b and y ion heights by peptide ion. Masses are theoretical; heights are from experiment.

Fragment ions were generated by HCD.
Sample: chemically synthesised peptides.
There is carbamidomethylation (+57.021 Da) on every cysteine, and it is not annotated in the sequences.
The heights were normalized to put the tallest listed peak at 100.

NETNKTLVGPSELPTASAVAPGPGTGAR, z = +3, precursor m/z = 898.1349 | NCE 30
	175.119 = 3 "y1"
	244.093 = 7 "b2"
	279.653 = 1 "y6^2"
	303.178 = 2 "y3"
	308.164 = 2 "y7^2"
	345.140 = 2 "b3"
	356.690 = 13 "y8^2"
	459.183 = 1 "b4"
	527.780 = 1 "b10^2"
	558.299 = 6 "y6"
	571.296 = 1 "b11^2"
	587.278 = 3 "b5"
	615.321 = 6 "y7"
	635.817 = 4 "b12^2"
	655.347 = 8 "y15^2"
	688.326 = 3 "b6"
	692.359 = 3 "b13^2"
	711.889 = 1 "y16^2"
	712.374 = 100 "y8"
	783.411 = 50 "y9"
	801.410 = 6 "b7"
	870.444 = 2 "b17^2"
	882.479 = 39 "y10"
	896.963 = 3 "y20^2"
	900.479 = 25 "b8"
	905.963 = 1 "b18^2"
	946.497 = 1 "y21^2"
	953.516 = 14 "y11"
	955.497 = 1 "b19^2"
	957.500 = 8 "b9"
	1040.548 = 26 "y12"
	1111.585 = 8 "y13"
	1212.633 = 5 "y14"
	1270.627 = 6 "b12"
	1309.686 = 41 "y15"
	1383.711 = 18 "b13"
	1422.770 = 1 "y16"

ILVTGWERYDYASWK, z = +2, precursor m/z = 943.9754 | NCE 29
	147.113 = 55 "y1"
	227.175 = 100 "b2"
	326.244 = 17 "b3"
	333.192 = 74 "y2"
	420.224 = 56 "y3"
	427.292 = 5 "b4"
	484.313 = 4 "b5"
	491.261 = 23 "y4"
	617.317 = 7 "b10^2"
	654.325 = 55 "y5"
	670.392 = 4 "b6"
	698.848 = 4 "b11^2"
	702.323 = 3 "y10^2"
	730.833 = 7 "y11^2"
	781.357 = 30 "y12^2"
	799.435 = 3 "b7"
	830.891 = 49 "y13^2"
	887.433 = 30 "y14^2"
	932.415 = 4 "y7"
	955.536 = 7 "b8"
	1088.516 = 9 "y8"
	1233.626 = 65 "b10"
	1396.690 = 16 "b11"
	1403.638 = 7 "y10"
	1460.659 = 22 "y11"
	1467.727 = 37 "b12"
	1554.759 = 61 "b13"
	1561.707 = 38 "y12"
	1660.775 = 19 "y13"
	1740.838 = 17 "b14"

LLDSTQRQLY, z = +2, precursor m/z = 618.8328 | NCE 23
	182.081 = 21 "y1"
	227.175 = 59 "b2"
	295.165 = 21 "y2"
	342.202 = 25 "b3"
	404.719 = 1 "y6^2"
	407.725 = 1 "b7^2"
	423.224 = 3 "y3"
	429.234 = 7 "b4"
	448.235 = 1 "y7^2"
	471.754 = 79 "b8^2"
	505.749 = 4 "y8^2"
	528.296 = 95 "b9^2"
	530.282 = 3 "b5"
	562.291 = 12 "y9^2"
	579.325 = 15 "y4"
	658.341 = 4 "b6"
	707.383 = 18 "y5"
	808.431 = 15 "y6"
	814.442 = 9 "b7"
	895.463 = 25 "y7"
	942.500 = 37 "b8"
	1010.490 = 100 "y8"
	1055.584 = 16 "b9"
	1123.574 = 8 "y9"

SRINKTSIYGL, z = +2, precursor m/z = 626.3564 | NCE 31
	132.102 = 14 "y1"
	189.123 = 29 "y2"
	244.140 = 9 "b2"
	350.709 = 7 "b6^2"
	352.187 = 57 "y3"
	357.224 = 7 "b3"
	394.225 = 21 "b7^2"
	450.767 = 13 "b8^2"
	471.267 = 21 "b4"
	532.298 = 16 "b9^2"
	552.303 = 6 "y5"
	560.809 = 11 "b10^2"
	599.362 = 35 "b5"
	700.410 = 19 "b6"
	787.442 = 34 "b7"
	900.526 = 100 "b8"
	1063.589 = 15 "b9"

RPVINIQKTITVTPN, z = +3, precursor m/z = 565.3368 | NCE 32
	133.061 = 11 "y1"
	230.114 = 100 "y2"
	331.161 = 6 "y3"
	353.230 = 3 "b3"
	466.314 = 6 "b4"
	475.301 = 2 "b8^2"
	525.825 = 9 "b9^2"
	580.357 = 7 "b5"
	582.367 = 3 "b10^2"
	632.890 = 6 "b11^2"
	682.425 = 2 "b12^2"
	693.441 = 9 "b6"
	732.948 = 5 "b13^2"
	821.499 = 18 "b7"
	949.594 = 4 "b8"
	1050.642 = 5 "b9"

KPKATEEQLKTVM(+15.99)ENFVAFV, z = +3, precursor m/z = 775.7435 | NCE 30
	118.086 = 9 "y1"
	226.155 = 11 "b2"
	265.155 = 100 "y2"
	336.192 = 10 "y3"
	435.260 = 4 "y4"
	513.285 = 6 "b9^2"
	677.390 = 11 "b12^2"
	750.908 = 15 "b13^2"
	815.429 = 21 "b14^2"
	872.451 = 89 "b15^2"
	912.479 = 5 "b8"
	945.985 = 86 "b16^2"
	995.519 = 50 "b17^2"
	1025.563 = 16 "b9"
	1031.038 = 95 "b18^2"
	1104.572 = 6 "b19^2"

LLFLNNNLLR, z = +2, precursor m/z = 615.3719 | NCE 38
	175.119 = 31 "y1"
	227.175 = 79 "b2"
	288.203 = 13 "y2"
	372.212 = 1 "y6^2"
	374.244 = 12 "b3"
	401.287 = 8 "y3"
	428.754 = 1 "y7^2"
	487.328 = 1 "b4"
	515.330 = 12 "y4"
	629.373 = 24 "y5"
	715.414 = 1 "b6"
	743.416 = 100 "y6"
	829.457 = 1 "b7"
	856.500 = 67 "y7"
	942.541 = 1 "b8"
	1003.568 = 87 "y8"
	1116.652 = 9 "y9"

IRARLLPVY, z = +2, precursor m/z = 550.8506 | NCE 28
	182.081 = 54 "y1"
	270.192 = 13 "b2"
	305.711 = 12 "b5^2"
	362.253 = 53 "b6^2"
	378.202 = 73 "y3"
	410.779 = 19 "b7^2"
	460.314 = 100 "b8^2"
	491.286 = 22 "y4"
	494.309 = 18 "y8^2"
	497.331 = 16 "b4"
	723.499 = 17 "b6"
	831.509 = 50 "y7"

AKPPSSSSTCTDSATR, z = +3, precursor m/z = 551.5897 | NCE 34
	175.119 = 16 "y1"
	200.139 = 41 "b2"
	276.167 = 9 "y2"
	347.204 = 17 "y3"
	405.674 = 10 "y7^2"
	434.236 = 84 "y4"
	456.198 = 11 "y8^2"
	543.230 = 10 "y10^2"
	549.263 = 79 "y5"
	568.309 = 2 "b6"
	650.310 = 100 "y6"
	655.341 = 3 "b7"
	678.788 = 15 "y13^2"
	727.315 = 66 "y14^2"
	742.373 = 7 "b8"
	810.341 = 53 "y7"
	843.421 = 11 "b9"
	911.389 = 11 "y8"
	998.421 = 6 "y9"
	1003.451 = 3 "b10"
	1085.453 = 2 "y10"
	1172.485 = 2 "y11"
	1259.517 = 5 "y12"
	1356.570 = 3 "y13"

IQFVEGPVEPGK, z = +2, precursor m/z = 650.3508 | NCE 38
	147.113 = 36 "y1"
	204.134 = 22 "y2"
	242.150 = 79 "b2"
	301.187 = 100 "y3"
	389.218 = 18 "b3"
	430.230 = 16 "y4"
	683.372 = 26 "y7"
	812.415 = 16 "y8"
	911.483 = 12 "y9"
	1058.552 = 14 "y10"

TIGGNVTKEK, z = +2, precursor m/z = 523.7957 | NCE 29
	147.113 = 6 "y1"
	215.139 = 22 "b2"
	404.250 = 3 "y3"
	416.730 = 19 "y8^2"
	473.272 = 10 "y9^2"
	505.298 = 7 "y4"
	775.431 = 5 "y7"
	832.452 = 100 "y8"

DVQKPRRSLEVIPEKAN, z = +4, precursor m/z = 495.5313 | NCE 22
	133.061 = 6 "y1"
	204.098 = 2 "y2"
	215.103 = 3 "b2"
	279.648 = 46 "y5^2"
	332.193 = 1 "y3"
	336.190 = 2 "y6^2"
	343.161 = 1 "b3"
	403.895 = 5 "b10^3"
	436.918 = 22 "b11^3"
	461.235 = 2 "y4"
	474.612 = 97 "b12^3"
	484.275 = 4 "b8^2"
	546.321 = 2 "y14^3"
	549.977 = 1 "b14^3"
	550.303 = 2 "y10^2"
	558.288 = 100 "y5"
	568.309 = 2 "b5"
	589.008 = 28 "y15^3"
	592.676 = 2 "b15^3"
	605.339 = 5 "b10^2"
	616.355 = 6 "b16^3"
	622.030 = 1 "y16^3"
	654.873 = 81 "b11^2"
	671.372 = 1 "y6"
	711.415 = 34 "b12^2"
	824.462 = 3 "b14^2"

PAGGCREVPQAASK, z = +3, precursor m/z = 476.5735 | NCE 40
	147.113 = 75 "y1"
	169.097 = 52 "b2"
	226.119 = 83 "b3"
	234.145 = 100 "y2"
	305.182 = 49 "y3"
	364.661 = 17 "b7^2"
	376.219 = 30 "y4"
	414.195 = 73 "b8^2"
	462.721 = 18 "b9^2"
	526.751 = 36 "b10^2"
	562.269 = 10 "b11^2"
	599.272 = 8 "b6"
	601.330 = 51 "y6"
	630.312 = 47 "y12^2"
	665.830 = 69 "y13^2"
	728.314 = 11 "b7"
	827.383 = 46 "b8"

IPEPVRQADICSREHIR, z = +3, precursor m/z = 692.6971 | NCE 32
	175.119 = 31 "y1"
	211.144 = 3 "b2"
	340.187 = 2 "b3"
	399.222 = 2 "y6^2"
	425.262 = 5 "y3"
	479.238 = 3 "y7^2"
	535.780 = 100 "y8^2"
	554.305 = 3 "y4"
	593.293 = 1 "y9^2"
	628.812 = 2 "y10^2"
	683.843 = 3 "b12^2"
	761.893 = 2 "b13^2"
	826.415 = 5 "b14^2"
	868.952 = 1 "y14^2"
	894.944 = 8 "b15^2"
	933.474 = 2 "y15^2"
	951.486 = 9 "b16^2"
	982.000 = 2 "y16^2"
	1006.532 = 38 "b9"